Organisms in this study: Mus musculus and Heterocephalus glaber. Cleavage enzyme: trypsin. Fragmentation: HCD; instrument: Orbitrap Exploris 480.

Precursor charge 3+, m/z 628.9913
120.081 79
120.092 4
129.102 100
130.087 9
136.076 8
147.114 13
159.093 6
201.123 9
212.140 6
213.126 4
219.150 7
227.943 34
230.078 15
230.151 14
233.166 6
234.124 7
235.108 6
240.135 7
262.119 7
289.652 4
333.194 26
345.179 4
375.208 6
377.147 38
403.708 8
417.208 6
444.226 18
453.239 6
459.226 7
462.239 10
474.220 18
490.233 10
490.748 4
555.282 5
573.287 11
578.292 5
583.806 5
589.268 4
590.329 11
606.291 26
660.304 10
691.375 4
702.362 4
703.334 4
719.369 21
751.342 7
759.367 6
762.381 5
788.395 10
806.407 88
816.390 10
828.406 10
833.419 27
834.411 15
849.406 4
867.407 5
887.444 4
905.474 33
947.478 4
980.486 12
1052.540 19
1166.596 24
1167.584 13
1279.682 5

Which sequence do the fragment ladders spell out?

Converting the precursor at m/z 628.9913 (3+) to neutral mass gives 1883.952 Da.

y-ion series, C-terminus onward, starting at 19.018 (water plus a proton):
y1 147.114: +128.096 = K
y2 333.194: +186.080 = W
y3 462.239: +129.045 = E
y4 590.329: +128.090 = K
y6 806.407: +216.078 = maybe D + T, or E + S; order not shown
y7 905.474: +99.067 = V
y8 1052.540: +147.066 = F
y10 1279.682: +227.142 = maybe A + R, or L/I + N, or Q + V; order not shown
Remaining mass between the last y ion and MH+: 605.28 = a gap of unknown composition

Starting from a proton (1.007), the b series reads from the N-terminus:
b2 230.151: +229.144 = maybe K + T; order not shown
b4 459.226: +229.075 = maybe D + N; order not shown
b5 606.291: +147.065 = F
b6 719.369: +113.078 = L/I
b7 833.419: +114.050 = N
b8 980.486: +147.067 = F
b10 1166.596: +186.110 = maybe S + V; order not shown

Given the precursor mass, the b ion at 1166.596 and the y ion at 806.407 break bonds that are 87.04 apart: S
Given the precursor mass, the b ion at 1166.596 and the y ion at 590.329 break bonds that are 129.04 apart: E

These steps get as far as {229.144}{229.075}FLNFVSEKEWK, leaving the gaps open. L is written for L/I.

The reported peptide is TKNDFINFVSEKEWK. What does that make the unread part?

- TK: calculated 229.143, observed 229.144
- ND: calculated 229.070, observed 229.075
The peptide's calculated mass is 1883.942 Da.

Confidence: firm, 99%
Fragment ions:
m/z 129.102: y1-H2O
m/z 806.407: y6
m/z 120.081: immonium F
m/z 377.147: internal NDF
m/z 905.474: y7
m/z 833.419: b7
m/z 333.194: y2
m/z 606.291: b5
m/z 1166.596: b10
m/z 719.369: b6
m/z 1052.540: y8
m/z 444.226: y3-H2O
m/z 474.220: internal SEKE
m/z 230.078: internal ND
m/z 230.151: b2
m/z 147.114: y1
m/z 980.486: b8
m/z 590.329: y4
m/z 816.390: b7-NH3
m/z 462.239: y3
m/z 490.233: internal NDFI
m/z 788.395: y6-H2O
m/z 828.406: y13++
m/z 130.087: y1-NH3
m/z 403.708: y6++
m/z 459.226: b4
m/z 234.124: internal NF-CO
m/z 262.119: internal NF
m/z 453.239: y7++
m/z 417.208: b7++
m/z 212.140: b2-H2O
m/z 159.093: immonium W
m/z 578.292: a5
m/z 1279.682: y10
m/z 583.806: b10++
m/z 762.381: y12-H2O++
m/z 345.179: internal SEK
m/z 589.268: b5-NH3
m/z 213.126: b2-NH3
m/z 490.748: b8++